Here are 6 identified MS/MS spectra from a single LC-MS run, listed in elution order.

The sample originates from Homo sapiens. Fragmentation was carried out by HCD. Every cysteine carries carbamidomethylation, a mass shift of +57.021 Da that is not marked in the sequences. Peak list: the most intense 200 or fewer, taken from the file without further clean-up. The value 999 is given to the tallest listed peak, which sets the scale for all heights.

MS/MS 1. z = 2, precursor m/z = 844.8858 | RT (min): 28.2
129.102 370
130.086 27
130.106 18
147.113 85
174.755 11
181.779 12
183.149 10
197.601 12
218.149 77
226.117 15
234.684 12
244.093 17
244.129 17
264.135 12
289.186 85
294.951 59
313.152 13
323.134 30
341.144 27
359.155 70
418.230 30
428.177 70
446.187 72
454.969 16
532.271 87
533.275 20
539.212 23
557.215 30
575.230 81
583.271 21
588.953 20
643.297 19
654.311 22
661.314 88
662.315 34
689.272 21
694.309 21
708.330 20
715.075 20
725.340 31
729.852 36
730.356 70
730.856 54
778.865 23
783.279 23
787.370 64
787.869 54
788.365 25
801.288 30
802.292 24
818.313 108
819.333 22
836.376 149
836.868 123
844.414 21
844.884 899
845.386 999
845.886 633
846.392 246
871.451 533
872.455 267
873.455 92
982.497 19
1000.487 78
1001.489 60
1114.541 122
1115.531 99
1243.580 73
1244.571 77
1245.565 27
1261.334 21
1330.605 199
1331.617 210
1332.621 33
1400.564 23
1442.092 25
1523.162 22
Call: DDKSENEPIENEAAK - very high, 99%
Formula: C68H109N19O31
Intensity explained: 87%
Stretches of unproven order: P8-I9
Peak annotations: [(129.102, "y1-H2O"), (130.086, "y1-NH3"), (130.106, "y1-H2O+i"), (147.113, "y1"), (218.149, "y2"), (244.093, "int(EN)"), (244.129, "int(DK)"), (289.186, "y3"), (341.144, "b3-H2O"), (359.155, "b3"), (418.230, "y4"), (428.177, "b4-H2O"), (446.187, "b4"), (532.271, "y5"), (533.275, "y5+i"), (557.215, "b5-H2O"), (575.230, "b5"), (583.271, "int(PIENE)"), (643.297, "y6-H2O"), (654.311, "int(PIENEA)"), (661.314, "y6"), (662.315, "y6+i"), (689.272, "b6"), (729.852, "y13^2"), (787.370, "y14^2"), (787.869, "y14^2+i"), (788.365, "y14^2+2i"), (801.288, "b7-NH3"), (802.292, "b7-NH3+i"), (818.313, "b7"), (836.376, "parent-NH3^2"), (844.884, "parent^2"), (845.386, "parent^2+i"), (845.886, "parent^2+2i"), (846.392, "parent^2+3i"), (871.451, "y8"), (872.455, "y8+i"), (873.455, "y8+2i"), (1000.487, "y9"), (1001.489, "y9+i"), (1114.541, "y10"), (1243.580, "y11"), (1330.605, "y12"), (1331.617, "y12+i"), (1332.621, "y12+2i")]

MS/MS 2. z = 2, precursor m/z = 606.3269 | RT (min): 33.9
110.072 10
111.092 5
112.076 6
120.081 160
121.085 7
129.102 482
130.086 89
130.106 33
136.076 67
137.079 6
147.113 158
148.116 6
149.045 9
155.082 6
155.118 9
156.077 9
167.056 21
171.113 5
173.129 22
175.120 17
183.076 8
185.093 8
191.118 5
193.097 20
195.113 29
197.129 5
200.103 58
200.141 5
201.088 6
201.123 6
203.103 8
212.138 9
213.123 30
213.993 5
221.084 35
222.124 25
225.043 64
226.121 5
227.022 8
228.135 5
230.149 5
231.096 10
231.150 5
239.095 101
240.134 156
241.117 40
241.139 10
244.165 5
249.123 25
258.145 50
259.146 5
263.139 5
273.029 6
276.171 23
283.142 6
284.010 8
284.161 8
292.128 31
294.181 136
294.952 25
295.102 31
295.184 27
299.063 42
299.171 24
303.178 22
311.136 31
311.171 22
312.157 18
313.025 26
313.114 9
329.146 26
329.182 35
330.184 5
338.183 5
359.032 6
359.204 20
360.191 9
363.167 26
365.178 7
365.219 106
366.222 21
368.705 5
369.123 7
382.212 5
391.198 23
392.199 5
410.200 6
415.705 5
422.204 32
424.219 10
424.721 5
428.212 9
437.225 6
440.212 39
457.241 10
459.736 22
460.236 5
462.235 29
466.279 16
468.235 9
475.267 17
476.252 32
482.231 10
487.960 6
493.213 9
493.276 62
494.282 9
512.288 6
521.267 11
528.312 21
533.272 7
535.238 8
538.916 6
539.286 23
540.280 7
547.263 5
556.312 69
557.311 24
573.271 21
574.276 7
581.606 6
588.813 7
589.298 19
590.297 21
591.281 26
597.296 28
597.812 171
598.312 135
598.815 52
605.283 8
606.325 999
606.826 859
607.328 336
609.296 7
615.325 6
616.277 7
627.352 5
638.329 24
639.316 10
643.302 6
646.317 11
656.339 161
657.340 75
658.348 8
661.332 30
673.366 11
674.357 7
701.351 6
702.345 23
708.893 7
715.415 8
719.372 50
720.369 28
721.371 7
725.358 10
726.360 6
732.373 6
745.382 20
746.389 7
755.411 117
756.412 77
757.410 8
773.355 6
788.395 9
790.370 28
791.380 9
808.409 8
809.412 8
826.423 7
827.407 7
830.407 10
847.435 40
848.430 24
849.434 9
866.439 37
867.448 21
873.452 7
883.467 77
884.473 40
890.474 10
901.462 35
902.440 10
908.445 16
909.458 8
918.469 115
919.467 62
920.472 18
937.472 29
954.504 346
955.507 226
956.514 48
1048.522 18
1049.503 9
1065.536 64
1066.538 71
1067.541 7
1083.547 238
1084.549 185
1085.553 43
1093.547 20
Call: KEAQVYQAFK - very high, 99%
Formula: C56H86N14O16
Intensity explained: 83%
Stretches of unproven order: none
Peak annotations: [(120.081, "Imm-F"), (121.085, "Imm-F+i"), (129.102, "y1-H2O"), (130.086, "y1-NH3"), (130.106, "y1-H2O+i"), (136.076, "Imm-Y"), (137.079, "Imm-Y+i"), (147.113, "y1"), (148.116, "y1+i"), (183.076, "int(EA-H2O)"), (200.103, "int(AQ)"), (200.141, "int(QV-CO)"), (201.088, "int(EA)"), (228.135, "int(QV)"), (230.149, "a2"), (240.134, "b2-H2O"), (241.117, "b2-NH3"), (241.139, "b2-H2O+i"), (258.145, "b2"), (259.146, "b2+i"), (263.139, "int(VY)"), (276.171, "y2-H2O"), (292.128, "int(YQ)"), (294.181, "y2"), (295.184, "y2+i"), (299.171, "int(AQV)"), (311.136, "int(EAQ-H2O)"), (311.171, "b3-H2O"), (312.157, "b3-NH3"), (329.146, "int(EAQ)"), (329.182, "b3"), (330.184, "b3+i"), (360.191, "b6^2"), (363.167, "int(YQA)"), (365.219, "y3"), (366.222, "y3+i"), (391.198, "int(QVY)"), (392.199, "int(QVY)+i"), (415.705, "b7-NH3^2"), (424.219, "b7^2"), (424.721, "b7^2+i"), (428.212, "int(EAQV)"), (440.212, "b4-NH3"), (457.241, "b4"), (459.736, "b8^2"), (460.236, "b8^2+i"), (462.235, "int(AQVY)"), (475.267, "y4-H2O"), (476.252, "y4-NH3"), (493.276, "y4"), (494.282, "y4+i"), (528.312, "a5"), (533.272, "b9^2"), (539.286, "b5-NH3"), (556.312, "b5"), (557.311, "b5+i"), (597.812, "parent-NH3^2"), (598.312, "parent-NH3^2+i"), (598.815, "parent-NH3^2+2i"), (606.325, "parent^2"), (606.826, "parent^2+i"), (607.328, "parent^2+2i"), (639.316, "y5-NH3"), (656.339, "y5"), (657.340, "y5+i"), (658.348, "y5+2i"), (702.345, "b6-NH3"), (719.372, "b6"), (755.411, "y6"), (756.412, "y6+i"), (757.410, "y6+2i"), (830.407, "b7-NH3"), (847.435, "b7"), (866.439, "y7-NH3"), (867.448, "y7-NH3+i"), (883.467, "y7"), (884.473, "y7+i"), (890.474, "a8"), (918.469, "b8"), (919.467, "b8+i"), (920.472, "b8+2i"), (937.472, "y8-NH3"), (954.504, "y8"), (955.507, "y8+i"), (956.514, "y8+2i"), (1065.536, "b9"), (1066.538, "b9+i"), (1067.541, "b9+2i"), (1083.547, "y9"), (1084.549, "y9+i"), (1085.553, "y9+2i")]

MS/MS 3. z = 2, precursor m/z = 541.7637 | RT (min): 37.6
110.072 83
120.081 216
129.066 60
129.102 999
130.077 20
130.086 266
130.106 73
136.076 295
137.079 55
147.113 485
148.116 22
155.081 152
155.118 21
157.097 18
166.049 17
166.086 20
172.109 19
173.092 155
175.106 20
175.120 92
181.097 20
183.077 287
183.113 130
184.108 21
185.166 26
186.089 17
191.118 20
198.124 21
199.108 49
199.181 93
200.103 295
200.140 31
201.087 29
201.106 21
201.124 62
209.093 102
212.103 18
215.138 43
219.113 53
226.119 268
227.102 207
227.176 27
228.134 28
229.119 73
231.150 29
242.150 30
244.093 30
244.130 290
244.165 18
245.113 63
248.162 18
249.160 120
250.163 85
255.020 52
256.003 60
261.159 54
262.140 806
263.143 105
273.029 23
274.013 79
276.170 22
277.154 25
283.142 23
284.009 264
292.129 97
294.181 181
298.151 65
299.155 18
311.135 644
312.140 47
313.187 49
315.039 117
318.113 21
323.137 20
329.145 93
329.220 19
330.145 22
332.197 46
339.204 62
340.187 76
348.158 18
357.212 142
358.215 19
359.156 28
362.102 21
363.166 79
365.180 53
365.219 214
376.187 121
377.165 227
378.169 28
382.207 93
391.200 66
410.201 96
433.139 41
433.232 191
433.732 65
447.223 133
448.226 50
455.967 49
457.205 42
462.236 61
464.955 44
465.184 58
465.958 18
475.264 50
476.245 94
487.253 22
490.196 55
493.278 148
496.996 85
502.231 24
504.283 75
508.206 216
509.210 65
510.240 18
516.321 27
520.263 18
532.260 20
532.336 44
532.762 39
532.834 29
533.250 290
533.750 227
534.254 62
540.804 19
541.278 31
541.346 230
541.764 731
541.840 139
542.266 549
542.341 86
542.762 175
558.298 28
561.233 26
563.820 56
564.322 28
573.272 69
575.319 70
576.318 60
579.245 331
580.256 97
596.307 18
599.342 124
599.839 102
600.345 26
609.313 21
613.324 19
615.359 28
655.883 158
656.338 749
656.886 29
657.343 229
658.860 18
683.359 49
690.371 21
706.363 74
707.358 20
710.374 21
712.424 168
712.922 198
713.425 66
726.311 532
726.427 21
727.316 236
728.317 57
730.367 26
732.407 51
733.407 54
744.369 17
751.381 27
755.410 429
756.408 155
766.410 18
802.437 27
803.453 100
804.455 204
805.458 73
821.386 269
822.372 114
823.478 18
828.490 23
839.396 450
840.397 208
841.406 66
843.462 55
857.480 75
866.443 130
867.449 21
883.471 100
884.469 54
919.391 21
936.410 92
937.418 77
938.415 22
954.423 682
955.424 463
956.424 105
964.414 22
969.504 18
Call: KDIFAMDDK - very high, 99%
Formula: C47H75N11O16S
Intensity explained: 50%
Stretches of unproven order: none
Peak annotations: [(120.081, "Imm-F"), (129.102, "y1-H2O"), (130.086, "y1-NH3"), (130.106, "y1-H2O+i"), (147.113, "y1"), (148.116, "y1+i"), (226.119, "b2-H2O"), (227.102, "b2-NH3"), (244.130, "b2"), (245.113, "y2-NH3"), (262.140, "y2"), (263.143, "y2+i"), (318.113, "int(AMD)"), (329.220, "a3"), (332.197, "int(IFA)"), (339.204, "b3-H2O"), (340.187, "b3-NH3"), (357.212, "b3"), (358.215, "b3+i"), (359.156, "y3-H2O"), (362.102, "int(MDD)"), (376.187, "int(DIF)"), (377.165, "y3"), (378.169, "y3+i"), (433.139, "int(AMDD)"), (447.223, "int(DIFA)"), (448.226, "int(DIFA)+i"), (465.184, "int(FAMD)"), (487.253, "b4-NH3"), (490.196, "y4-H2O"), (504.283, "b4"), (508.206, "y4"), (509.210, "y4+i"), (532.762, "parent-H2O^2"), (533.250, "parent-NH3^2"), (533.750, "parent-NH3^2+i"), (534.254, "parent-NH3^2+2i"), (541.764, "parent^2"), (542.266, "parent^2+i"), (558.298, "b5-NH3"), (561.233, "y5-H2O"), (575.319, "b5"), (579.245, "y5"), (706.363, "b6"), (726.311, "y6"), (727.316, "y6+i"), (728.317, "y6+2i"), (821.386, "b7"), (822.372, "y7-NH3"), (839.396, "y7"), (840.397, "y7+i"), (841.406, "y7+2i"), (919.391, "b8-NH3"), (936.410, "b8"), (937.418, "b8+i"), (938.415, "b8+2i"), (954.423, "y8"), (955.424, "y8+i"), (956.424, "y8+2i")]

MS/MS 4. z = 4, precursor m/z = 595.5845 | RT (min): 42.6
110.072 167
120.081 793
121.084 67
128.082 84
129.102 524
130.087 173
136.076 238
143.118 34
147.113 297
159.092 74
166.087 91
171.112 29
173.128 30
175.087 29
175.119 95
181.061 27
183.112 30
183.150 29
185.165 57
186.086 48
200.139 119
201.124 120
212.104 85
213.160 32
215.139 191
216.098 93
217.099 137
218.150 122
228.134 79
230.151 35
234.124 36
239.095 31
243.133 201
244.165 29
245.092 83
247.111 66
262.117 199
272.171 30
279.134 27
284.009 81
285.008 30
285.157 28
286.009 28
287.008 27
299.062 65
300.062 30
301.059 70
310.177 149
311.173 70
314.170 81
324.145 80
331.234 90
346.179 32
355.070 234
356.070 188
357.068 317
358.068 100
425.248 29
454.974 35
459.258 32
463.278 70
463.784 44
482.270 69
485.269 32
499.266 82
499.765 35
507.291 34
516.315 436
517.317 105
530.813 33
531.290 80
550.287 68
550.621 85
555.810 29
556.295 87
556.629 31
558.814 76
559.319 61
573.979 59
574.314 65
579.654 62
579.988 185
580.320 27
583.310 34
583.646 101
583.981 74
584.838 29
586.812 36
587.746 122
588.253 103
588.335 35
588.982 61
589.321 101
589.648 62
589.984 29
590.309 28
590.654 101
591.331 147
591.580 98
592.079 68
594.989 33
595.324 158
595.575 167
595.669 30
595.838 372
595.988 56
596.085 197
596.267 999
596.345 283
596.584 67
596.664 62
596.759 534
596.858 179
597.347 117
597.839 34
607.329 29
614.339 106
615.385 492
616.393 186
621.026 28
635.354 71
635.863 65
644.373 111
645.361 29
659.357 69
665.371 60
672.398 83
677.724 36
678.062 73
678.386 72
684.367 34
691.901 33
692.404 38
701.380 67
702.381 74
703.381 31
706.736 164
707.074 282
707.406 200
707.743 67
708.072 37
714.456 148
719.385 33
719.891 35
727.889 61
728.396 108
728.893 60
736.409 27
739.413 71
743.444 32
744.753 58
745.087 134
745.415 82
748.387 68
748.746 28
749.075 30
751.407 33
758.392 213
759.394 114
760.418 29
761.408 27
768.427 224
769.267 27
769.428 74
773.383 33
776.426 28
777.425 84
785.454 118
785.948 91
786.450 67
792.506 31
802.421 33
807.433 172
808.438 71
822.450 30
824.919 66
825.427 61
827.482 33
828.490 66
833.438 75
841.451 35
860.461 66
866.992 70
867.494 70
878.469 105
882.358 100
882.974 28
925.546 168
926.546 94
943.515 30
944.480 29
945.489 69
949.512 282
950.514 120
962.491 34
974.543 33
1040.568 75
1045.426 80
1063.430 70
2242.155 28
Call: FNSGLKGGVHLTKDPNVVGQLAK - very high, 99%
Formula: C106H175N31O31
Intensity explained: 38%
Stretches of unproven order: G4-L5
Peak annotations: [(110.072, "Imm-H"), (120.081, "Imm-F"), (121.084, "Imm-F+i"), (129.102, "y1-H2O"), (130.087, "y1-NH3"), (147.113, "y1"), (200.139, "y2-H2O"), (201.124, "y2-NH3"), (218.150, "y2"), (230.151, "y4^2"), (234.124, "a2"), (245.092, "b2-NH3"), (262.117, "b2"), (285.157, "int(VGQ)"), (311.173, "int(PNV)"), (331.234, "y3"), (463.278, "y9^2"), (463.784, "y9^2+i"), (499.266, "b10^2"), (499.765, "b10^2+i"), (507.291, "y14^3"), (516.315, "y5"), (517.317, "y5+i"), (555.810, "b11^2"), (558.814, "y22^4"), (584.838, "y11^2"), (588.982, "b17^3"), (589.321, "b17^3+i"), (591.331, "parent-NH3^4"), (591.580, "parent-NH3^4+i"), (615.385, "y6"), (616.393, "y6+i"), (621.026, "y18^3"), (635.354, "y12^2"), (677.724, "y20^3"), (678.062, "y20^3+i"), (691.901, "y13^2"), (692.404, "y13^2+i"), (706.736, "y21^3"), (707.074, "y21^3+i"), (707.406, "y21^3+2i"), (707.743, "y21^3+3i"), (714.456, "y7"), (719.385, "b14-NH3^2"), (719.891, "b14-NH3^2+i"), (727.889, "b14^2"), (744.753, "y22^3"), (745.087, "b22^3"), (745.415, "b22^3+i"), (760.418, "y14^2"), (761.408, "b8"), (776.426, "b15^2"), (824.919, "b16-NH3^2"), (825.427, "b16-NH3^2+i"), (828.490, "y8"), (833.438, "b16^2"), (860.461, "b9"), (866.992, "y17^2"), (867.494, "y17^2+i"), (882.974, "b17^2"), (925.546, "y9"), (926.546, "y9+i"), (1040.568, "y10")]

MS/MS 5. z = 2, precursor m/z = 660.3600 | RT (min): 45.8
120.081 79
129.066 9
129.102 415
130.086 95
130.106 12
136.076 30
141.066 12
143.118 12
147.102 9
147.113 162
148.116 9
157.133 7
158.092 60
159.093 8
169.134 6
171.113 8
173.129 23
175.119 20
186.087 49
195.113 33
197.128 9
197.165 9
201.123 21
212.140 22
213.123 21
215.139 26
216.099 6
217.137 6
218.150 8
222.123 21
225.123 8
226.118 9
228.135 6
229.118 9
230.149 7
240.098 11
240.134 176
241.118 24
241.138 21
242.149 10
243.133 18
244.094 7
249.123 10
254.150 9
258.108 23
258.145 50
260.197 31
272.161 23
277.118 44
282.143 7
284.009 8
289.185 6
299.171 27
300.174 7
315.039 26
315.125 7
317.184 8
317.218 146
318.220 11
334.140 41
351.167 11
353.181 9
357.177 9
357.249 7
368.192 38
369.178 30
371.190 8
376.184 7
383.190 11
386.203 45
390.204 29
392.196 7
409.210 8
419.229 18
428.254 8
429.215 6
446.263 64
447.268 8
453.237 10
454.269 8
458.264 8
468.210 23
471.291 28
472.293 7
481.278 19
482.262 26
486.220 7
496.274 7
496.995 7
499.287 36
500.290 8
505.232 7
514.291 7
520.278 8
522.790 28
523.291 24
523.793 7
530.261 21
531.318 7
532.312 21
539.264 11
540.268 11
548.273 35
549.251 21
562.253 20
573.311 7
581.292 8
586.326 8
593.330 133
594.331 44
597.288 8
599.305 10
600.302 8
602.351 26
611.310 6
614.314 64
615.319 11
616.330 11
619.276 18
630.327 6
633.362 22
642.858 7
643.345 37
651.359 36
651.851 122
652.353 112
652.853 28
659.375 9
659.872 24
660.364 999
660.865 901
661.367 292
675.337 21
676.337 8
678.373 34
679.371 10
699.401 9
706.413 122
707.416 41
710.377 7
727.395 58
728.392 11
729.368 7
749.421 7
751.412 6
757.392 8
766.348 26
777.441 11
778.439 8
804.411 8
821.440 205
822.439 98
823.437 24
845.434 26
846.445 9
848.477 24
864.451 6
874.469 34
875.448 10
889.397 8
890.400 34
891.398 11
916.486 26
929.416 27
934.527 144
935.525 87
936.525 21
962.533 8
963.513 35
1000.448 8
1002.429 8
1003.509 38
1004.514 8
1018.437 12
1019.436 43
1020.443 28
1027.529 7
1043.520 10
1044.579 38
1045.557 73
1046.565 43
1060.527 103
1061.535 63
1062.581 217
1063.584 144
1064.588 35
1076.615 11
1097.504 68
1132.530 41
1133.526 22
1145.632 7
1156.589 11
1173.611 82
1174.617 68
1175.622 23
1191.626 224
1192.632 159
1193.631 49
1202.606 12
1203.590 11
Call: KEQIDIFEGIK - high, 90%
Formula: C60H98N14O19
Intensity explained: 80%
Stretches of unproven order: none
Peak annotations: [(120.081, "Imm-F"), (129.102, "y1-H2O"), (130.086, "y1-NH3"), (130.106, "y1-H2O+i"), (143.118, "int(GI-CO)"), (147.113, "y1"), (148.116, "y1+i"), (171.113, "int(GI)"), (201.123, "int(ID-CO)"), (229.118, "int(ID)"), (230.149, "a2"), (240.098, "int(EQ-H2O)"), (240.134, "b2-H2O"), (241.118, "b2-NH3"), (241.138, "b2-H2O+i"), (242.149, "int(QI)"), (249.123, "int(FE-CO)"), (258.108, "int(EQ)"), (258.145, "b2"), (260.197, "y2"), (277.118, "int(FE)"), (317.218, "y3"), (318.220, "y3+i"), (334.140, "int(FEG)"), (353.181, "int(EQI-H2O)"), (357.177, "int(QID)"), (368.192, "b3-H2O"), (369.178, "b3-NH3"), (371.190, "int(EQI)"), (376.184, "int(DIF)"), (386.203, "b3"), (390.204, "int(IFE)"), (428.254, "y4-H2O"), (446.263, "y4"), (447.268, "y4+i"), (471.291, "a4"), (472.293, "a4+i"), (481.278, "b4-H2O"), (482.262, "b4-NH3"), (486.220, "int(EQID)"), (499.287, "b4"), (500.290, "b4+i"), (505.232, "int(DIFE)"), (522.790, "y9-H2O^2"), (523.291, "y9-H2O^2+i"), (523.793, "y9-H2O^2+2i"), (593.330, "y5"), (594.331, "y5+i"), (597.288, "b5-NH3"), (614.314, "b5"), (615.319, "b5+i"), (651.359, "parent-H2O^2"), (651.851, "parent-NH3^2"), (652.353, "parent-NH3^2+i"), (652.853, "parent-NH3^2+2i"), (660.364, "parent^2"), (660.865, "parent^2+i"), (661.367, "parent^2+2i"), (699.401, "a6"), (706.413, "y6"), (707.416, "y6+i"), (710.377, "b6-NH3"), (727.395, "b6"), (728.392, "b6+i"), (804.411, "y7-NH3"), (821.440, "y7"), (822.439, "y7+i"), (823.437, "y7+2i"), (874.469, "b7"), (934.527, "y8"), (935.525, "y8+i"), (936.525, "y8+2i"), (1003.509, "b8"), (1004.514, "b8+i"), (1044.579, "y9-H2O"), (1045.557, "y9-NH3"), (1046.565, "y9-NH3+i"), (1060.527, "b9"), (1061.535, "b9+i"), (1062.581, "y9"), (1063.584, "y9+i"), (1064.588, "y9+2i"), (1156.589, "b10-NH3"), (1173.611, "b10"), (1174.617, "b10+i"), (1175.622, "b10+2i"), (1191.626, "y10"), (1192.632, "y10+i"), (1193.631, "y10+2i")]

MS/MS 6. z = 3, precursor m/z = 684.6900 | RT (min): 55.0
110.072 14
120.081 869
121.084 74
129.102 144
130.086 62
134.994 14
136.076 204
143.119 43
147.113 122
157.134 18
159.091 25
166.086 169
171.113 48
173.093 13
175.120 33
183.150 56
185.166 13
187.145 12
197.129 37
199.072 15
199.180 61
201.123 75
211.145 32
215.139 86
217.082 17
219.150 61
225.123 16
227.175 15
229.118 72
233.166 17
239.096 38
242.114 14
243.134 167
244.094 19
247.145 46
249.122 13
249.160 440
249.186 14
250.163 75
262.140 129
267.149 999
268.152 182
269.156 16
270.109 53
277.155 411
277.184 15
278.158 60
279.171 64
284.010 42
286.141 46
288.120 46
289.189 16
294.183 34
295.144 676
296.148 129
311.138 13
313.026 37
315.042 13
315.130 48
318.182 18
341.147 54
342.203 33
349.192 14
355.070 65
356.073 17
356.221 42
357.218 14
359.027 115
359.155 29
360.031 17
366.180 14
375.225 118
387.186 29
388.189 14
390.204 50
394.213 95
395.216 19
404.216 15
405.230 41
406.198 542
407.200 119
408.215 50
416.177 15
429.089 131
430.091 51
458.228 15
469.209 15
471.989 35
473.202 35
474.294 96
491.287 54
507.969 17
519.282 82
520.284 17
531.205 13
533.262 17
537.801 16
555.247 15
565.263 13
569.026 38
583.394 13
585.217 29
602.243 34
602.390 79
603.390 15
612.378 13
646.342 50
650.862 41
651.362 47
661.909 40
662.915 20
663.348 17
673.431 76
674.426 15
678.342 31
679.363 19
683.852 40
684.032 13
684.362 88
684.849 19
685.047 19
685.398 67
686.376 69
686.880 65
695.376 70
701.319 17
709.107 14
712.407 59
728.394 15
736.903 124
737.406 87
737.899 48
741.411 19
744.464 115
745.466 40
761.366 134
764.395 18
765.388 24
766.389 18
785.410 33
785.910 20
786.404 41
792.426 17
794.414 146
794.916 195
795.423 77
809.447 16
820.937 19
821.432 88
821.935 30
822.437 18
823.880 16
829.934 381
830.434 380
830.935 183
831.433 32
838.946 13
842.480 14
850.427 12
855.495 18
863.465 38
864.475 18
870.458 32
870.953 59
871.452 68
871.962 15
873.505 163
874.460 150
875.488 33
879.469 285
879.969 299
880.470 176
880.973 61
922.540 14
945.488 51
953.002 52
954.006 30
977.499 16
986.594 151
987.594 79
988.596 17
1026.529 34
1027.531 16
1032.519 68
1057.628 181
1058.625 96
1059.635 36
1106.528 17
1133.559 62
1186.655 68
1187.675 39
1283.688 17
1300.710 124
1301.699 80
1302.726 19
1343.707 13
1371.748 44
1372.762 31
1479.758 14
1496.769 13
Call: FFVADTANEALEAAKRLN(+0.98)A - high, 90%
Formula: C91H142N24O30
Intensity explained: 49%
Stretches of unproven order: E12-A19
Peak annotations: [(120.081, "Imm-F"), (121.084, "Imm-F+i"), (267.149, "a2"), (268.152, "a2+i"), (269.156, "a2+2i"), (295.144, "b2"), (296.148, "b2+i"), (394.213, "b3"), (395.216, "b3+i"), (650.862, "y12^2"), (651.362, "y12^2+i"), (686.376, "y13^2"), (686.880, "y13^2+i"), (728.394, "y14-NH3^2"), (736.903, "y14^2"), (737.406, "y14^2+i"), (785.410, "y15-H2O^2"), (785.910, "y15-H2O^2+i"), (794.414, "y15^2"), (794.916, "y15^2+i"), (795.423, "y15^2+2i"), (820.937, "y16-H2O^2"), (821.432, "y16-NH3^2"), (821.935, "y16-NH3^2+i"), (822.437, "y16-NH3^2+2i"), (829.934, "y16^2"), (830.434, "y16^2+i"), (830.935, "y16^2+2i"), (831.433, "y16^2+3i"), (855.495, "y8-H2O"), (870.458, "y17-H2O^2"), (870.953, "y17-NH3^2"), (871.452, "y17-NH3^2+i"), (873.505, "y8"), (879.469, "y17^2"), (879.969, "y17^2+i"), (880.470, "y17^2+2i"), (880.973, "y17^2+3i"), (953.002, "y18^2"), (986.594, "y9"), (987.594, "y9+i"), (988.596, "y9+2i"), (1057.628, "y10"), (1058.625, "y10+i"), (1059.635, "y10+2i"), (1186.655, "y11"), (1283.688, "y12-NH3"), (1300.710, "y12"), (1371.748, "y13"), (1372.762, "y13+i")]